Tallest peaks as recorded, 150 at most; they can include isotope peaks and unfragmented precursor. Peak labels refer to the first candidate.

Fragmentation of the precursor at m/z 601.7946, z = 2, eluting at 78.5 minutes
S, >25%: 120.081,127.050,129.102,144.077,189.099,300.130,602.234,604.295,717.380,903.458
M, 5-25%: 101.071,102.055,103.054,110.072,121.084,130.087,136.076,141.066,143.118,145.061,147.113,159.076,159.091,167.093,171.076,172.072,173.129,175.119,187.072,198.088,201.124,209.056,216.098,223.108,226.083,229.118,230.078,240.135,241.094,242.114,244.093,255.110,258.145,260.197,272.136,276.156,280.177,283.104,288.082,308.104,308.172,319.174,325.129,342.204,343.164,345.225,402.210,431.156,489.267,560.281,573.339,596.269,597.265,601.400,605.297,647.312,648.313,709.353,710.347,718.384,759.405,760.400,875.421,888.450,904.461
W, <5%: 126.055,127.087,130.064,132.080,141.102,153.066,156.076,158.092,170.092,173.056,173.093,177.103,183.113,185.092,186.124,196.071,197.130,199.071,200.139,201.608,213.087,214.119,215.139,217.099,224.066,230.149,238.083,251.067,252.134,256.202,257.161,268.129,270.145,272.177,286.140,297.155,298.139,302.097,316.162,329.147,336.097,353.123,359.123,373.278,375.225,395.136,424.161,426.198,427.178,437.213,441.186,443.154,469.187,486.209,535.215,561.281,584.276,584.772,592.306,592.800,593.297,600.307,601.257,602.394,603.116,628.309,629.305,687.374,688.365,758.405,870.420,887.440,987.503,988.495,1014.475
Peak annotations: 147.113 is y1, 276.156 is y2, 375.225 is y3, 489.267 is y4, 604.295 is y5, 717.380 is y6, 903.458 is y7, 172.072 is b1, 300.130 is b2, 486.209 is b3, 129.102 is y1-18, 130.087 is y1-17, 258.145 is y2-18, 283.104 is b2-17, 469.187 is b3-17, 144.077 is a1, 272.136 is a2, 329.147 is int. DNV, 343.164 is int. IDN, 101.071 is Imm-Q, 102.055 is Imm-E, 159.091 is Imm-W, 605.297 is y5 13C, 718.384 is y6 13C, 904.461 is y7 13C
Top hit: [Carbamidomethyl]-NQWIDNVEK [probable]
Modifications: carbamidomethylation on the N-terminus
Molecular formula: C52H79N15O18
Theoretical neutral mass: 1201.5728 Da
Intensity explained: 31%
Backbone bonds with an ion: 8 of 8
Protein match: Vinculin (VCL, P18206)
Position in protein: 700-708
Residues the ladder does not order: none

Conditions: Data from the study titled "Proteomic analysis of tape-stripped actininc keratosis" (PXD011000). The sample analysed here came from Homo sapiens. Sample conditions: material: skin stratum corneum (tape strip); clinical group: actinic keratosis lesion. enzyme=trypsin. The spectra come from Q Exactive, and fragmentation was by HCD.